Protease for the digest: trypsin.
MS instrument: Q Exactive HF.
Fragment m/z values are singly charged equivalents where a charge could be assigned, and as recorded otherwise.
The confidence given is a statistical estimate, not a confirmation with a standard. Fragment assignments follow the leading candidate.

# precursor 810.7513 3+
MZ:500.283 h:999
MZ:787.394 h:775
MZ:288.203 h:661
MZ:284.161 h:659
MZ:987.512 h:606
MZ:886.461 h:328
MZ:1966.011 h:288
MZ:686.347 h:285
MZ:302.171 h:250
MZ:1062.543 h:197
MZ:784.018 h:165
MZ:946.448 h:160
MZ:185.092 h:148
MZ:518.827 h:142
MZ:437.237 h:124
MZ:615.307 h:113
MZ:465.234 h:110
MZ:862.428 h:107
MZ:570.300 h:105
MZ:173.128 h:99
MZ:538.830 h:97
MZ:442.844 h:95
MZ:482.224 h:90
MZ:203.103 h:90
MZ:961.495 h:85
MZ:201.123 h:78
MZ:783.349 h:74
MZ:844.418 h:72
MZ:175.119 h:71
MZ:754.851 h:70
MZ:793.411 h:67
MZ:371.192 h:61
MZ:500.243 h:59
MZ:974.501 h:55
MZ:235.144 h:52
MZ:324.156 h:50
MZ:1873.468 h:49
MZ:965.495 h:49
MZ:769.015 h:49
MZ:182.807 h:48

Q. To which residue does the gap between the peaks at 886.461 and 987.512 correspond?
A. That is a gap of 101.051, so it matches threonine (T) (residue mass 101.048).

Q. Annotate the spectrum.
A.
| m/z | ion |
|---|---|
| 173.13 | internal TV-CO |
| 175.12 | y1 |
| 185.09 | b2-H2O |
| 201.12 | internal TV |
| 203.10 | b2 |
| 284.16 | b3-H2O |
| 288.20 | y2 |
| 302.17 | b3 |
| 324.16 | internal PPE |
| 437.24 | a4 |
| 465.23 | b4 |
| 482.22 | internal PPEGT |
| 500.28 | y4 |
| 615.31 | y5 |
| 686.35 | y6 |
| 787.39 | y7 |
| 886.46 | y8 |
| 946.45 | b9 |
| 974.50 | y19-H2O 2+ |
| 987.51 | y9 |
| 1966.01 | y19 |

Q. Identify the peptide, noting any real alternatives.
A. TTVYPPEGTPLTSVTVTADPDIR
Match confidence: confident